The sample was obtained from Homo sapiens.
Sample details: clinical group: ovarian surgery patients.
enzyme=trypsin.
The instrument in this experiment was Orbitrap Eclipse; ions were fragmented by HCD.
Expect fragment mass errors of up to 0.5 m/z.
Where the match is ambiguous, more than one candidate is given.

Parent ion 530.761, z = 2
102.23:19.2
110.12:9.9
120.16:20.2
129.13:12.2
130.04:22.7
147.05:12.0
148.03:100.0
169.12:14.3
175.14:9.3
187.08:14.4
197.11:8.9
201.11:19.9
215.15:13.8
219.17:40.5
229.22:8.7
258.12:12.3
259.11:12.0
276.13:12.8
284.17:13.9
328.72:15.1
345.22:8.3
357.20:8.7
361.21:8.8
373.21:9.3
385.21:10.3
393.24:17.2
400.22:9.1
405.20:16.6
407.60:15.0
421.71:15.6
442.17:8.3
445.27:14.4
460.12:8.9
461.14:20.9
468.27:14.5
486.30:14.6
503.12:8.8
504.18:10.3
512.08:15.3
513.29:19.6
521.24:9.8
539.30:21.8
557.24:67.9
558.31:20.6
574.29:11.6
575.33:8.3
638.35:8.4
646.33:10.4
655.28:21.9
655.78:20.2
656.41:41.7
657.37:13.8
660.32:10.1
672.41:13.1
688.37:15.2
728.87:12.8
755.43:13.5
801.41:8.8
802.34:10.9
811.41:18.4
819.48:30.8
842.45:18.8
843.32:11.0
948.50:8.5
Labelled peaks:
- y1, 148.03
- y2, 219.17
- y3, 276.13
- y4, 405.20
- y5, 504.18
- y6, 575.33
- b2, 197.11
- b3, 284.17
- b4, 385.21
- b5, 486.30
- b6, 557.24
- b7, 656.41
- b9, 842.45
- y1-H2O, 130.04
- y2-H2O, 201.11
- y3-H2O, 258.12
- b5-H2O, 468.27
- b6-H2O, 539.30
- b7-H2O, 638.35
- a2, 169.12
- a4, 357.20
- b6 iso1, 558.31
- b7 iso1, 657.37
- b9 iso1, 843.32
Interpretation: PVSTTAVEGAE [near certain, 99%]
Modifications: none
Chemical formula: C44H73N11O19
Share of listed intensity explained: 50%
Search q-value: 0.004
Protein: 26S proteasome non-ATPase regulatory subunit 5 (PSMD5, Q16401)
Position in protein: 494-504
Organism: Homo sapiens